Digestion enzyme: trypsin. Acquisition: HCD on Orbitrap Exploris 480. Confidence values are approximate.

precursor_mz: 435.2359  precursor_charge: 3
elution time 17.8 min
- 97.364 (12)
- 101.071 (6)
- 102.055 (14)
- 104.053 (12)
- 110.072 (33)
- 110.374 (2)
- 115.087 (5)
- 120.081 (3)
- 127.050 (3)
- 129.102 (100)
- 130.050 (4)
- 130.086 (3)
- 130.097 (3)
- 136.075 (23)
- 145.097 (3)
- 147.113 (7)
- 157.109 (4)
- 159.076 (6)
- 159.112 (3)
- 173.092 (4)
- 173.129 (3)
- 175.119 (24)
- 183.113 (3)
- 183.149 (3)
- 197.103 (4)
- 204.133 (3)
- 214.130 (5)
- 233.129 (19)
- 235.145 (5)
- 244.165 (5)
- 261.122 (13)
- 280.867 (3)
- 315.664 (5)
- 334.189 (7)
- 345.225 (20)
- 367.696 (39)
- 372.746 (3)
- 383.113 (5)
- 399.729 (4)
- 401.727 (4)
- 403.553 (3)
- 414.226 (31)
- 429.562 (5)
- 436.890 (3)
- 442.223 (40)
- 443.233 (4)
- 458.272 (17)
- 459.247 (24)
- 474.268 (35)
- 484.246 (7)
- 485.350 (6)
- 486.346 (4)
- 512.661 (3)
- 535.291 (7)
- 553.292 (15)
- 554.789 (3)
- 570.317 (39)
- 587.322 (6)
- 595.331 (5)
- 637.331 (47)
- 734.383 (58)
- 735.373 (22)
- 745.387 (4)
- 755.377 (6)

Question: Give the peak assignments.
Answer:
175.119,y1
345.225,y3
474.268,y4
637.331,y5
734.383,y6
367.696,y6^2
214.130,b2
442.223,b4
570.317,b5
334.189,b6^2
157.109,y1-H2O
197.103,b2-NH3
553.292,b5-NH3
414.226,a4
429.562,parent-NH3^3
233.129,internal PY-CO
261.122,internal PY
102.055,immonium E
104.053,immonium M
136.075,immonium Y

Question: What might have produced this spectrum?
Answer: RGPMKPYEVAR 0.99